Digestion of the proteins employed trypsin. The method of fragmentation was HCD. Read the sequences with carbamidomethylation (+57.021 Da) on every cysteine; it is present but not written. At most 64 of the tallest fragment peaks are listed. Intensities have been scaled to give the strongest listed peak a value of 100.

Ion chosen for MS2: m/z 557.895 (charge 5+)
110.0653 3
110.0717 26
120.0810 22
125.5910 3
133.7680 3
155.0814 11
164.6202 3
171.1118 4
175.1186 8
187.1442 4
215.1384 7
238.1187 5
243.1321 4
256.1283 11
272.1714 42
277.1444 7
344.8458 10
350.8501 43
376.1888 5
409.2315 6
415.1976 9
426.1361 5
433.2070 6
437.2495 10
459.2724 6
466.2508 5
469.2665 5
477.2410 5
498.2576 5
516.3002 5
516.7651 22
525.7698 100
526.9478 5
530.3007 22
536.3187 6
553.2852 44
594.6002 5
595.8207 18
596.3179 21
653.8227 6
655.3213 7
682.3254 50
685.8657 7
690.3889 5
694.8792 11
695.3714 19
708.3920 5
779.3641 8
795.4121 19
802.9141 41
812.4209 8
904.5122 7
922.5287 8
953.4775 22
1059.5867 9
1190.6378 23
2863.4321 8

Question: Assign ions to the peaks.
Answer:
m/z 175.12: y1
m/z 272.17: y2
m/z 409.23: y3
m/z 466.25: y4
m/z 553.29: y5
m/z 277.14: y5++
m/z 682.33: y6
m/z 795.41: y7
m/z 953.48: y9
m/z 477.24: y9++
m/z 525.77: y10++
m/z 350.85: y10+++
m/z 437.25: b4
m/z 536.32: b5
m/z 708.39: b7
m/z 922.53: b9
m/z 1059.59: b10
m/z 530.30: b10++
m/z 1190.64: b11
m/z 595.82: b11++
m/z 694.88: b13++
m/z 516.77: y10-H2O++
m/z 690.39: b7-H2O
m/z 904.51: b9-H2O
m/z 685.87: b13-H2O++
m/z 802.91: b15-H2O++
m/z 155.08: internal PG
m/z 187.14: internal LT-CO
m/z 215.14: internal LT
m/z 238.12: internal PGT-H2O
m/z 243.13: internal LE
m/z 256.13: internal PGT
m/z 433.21: internal PTFS
m/z 498.26: internal PGTLE
m/z 110.07: imm H
m/z 120.08: imm F
m/z 596.32: b11++ 13C

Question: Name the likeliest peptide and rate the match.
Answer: LSVHVTALTHMPTFSIPGTLESGHPR
How sure: high

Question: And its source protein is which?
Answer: Sialic acid-binding Ig-like lectin 12 (SIGLEC12, Q96PQ1), residues 264 to 289.

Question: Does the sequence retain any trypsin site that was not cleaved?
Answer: It has none.